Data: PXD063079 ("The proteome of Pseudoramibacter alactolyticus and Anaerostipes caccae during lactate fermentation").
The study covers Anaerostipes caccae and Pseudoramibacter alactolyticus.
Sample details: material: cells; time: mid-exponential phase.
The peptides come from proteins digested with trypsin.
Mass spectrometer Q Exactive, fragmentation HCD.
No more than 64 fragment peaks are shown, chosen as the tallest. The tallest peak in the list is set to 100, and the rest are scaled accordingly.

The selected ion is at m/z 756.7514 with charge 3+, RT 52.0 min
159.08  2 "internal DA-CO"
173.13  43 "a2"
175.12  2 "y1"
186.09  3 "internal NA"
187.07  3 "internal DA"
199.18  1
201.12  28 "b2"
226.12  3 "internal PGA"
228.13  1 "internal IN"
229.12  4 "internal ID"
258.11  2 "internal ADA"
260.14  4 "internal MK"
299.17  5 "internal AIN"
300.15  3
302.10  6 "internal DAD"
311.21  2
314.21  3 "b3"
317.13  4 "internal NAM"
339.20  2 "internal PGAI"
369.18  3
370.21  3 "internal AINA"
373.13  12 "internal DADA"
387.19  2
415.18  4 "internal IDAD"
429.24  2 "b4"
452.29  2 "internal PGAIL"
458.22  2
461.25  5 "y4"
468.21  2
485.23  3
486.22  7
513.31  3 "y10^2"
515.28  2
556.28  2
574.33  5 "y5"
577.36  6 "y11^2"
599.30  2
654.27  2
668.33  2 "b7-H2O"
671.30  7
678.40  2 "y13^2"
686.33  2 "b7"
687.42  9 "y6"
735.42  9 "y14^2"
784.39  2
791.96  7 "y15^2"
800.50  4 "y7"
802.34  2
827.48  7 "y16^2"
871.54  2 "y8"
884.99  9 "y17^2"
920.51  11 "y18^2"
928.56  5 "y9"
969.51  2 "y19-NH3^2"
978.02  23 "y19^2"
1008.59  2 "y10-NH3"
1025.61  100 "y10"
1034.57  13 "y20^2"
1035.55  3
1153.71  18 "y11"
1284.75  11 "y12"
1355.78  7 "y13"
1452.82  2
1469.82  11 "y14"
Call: SLIDADAINAMKPGAILINTAR (prob. 0.99)
Calculated monoisotopic mass: 2267.2308 Da; Bond coverage: 18 of 21; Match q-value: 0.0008; Protein: 4-phosphoerythronate dehydrogenase (pdxB, E6MDT0); Position in protein: 214-235; Species: Pseudoramibacter alactolyticus; Residues the ladder does not order: S1-L2, N19-A21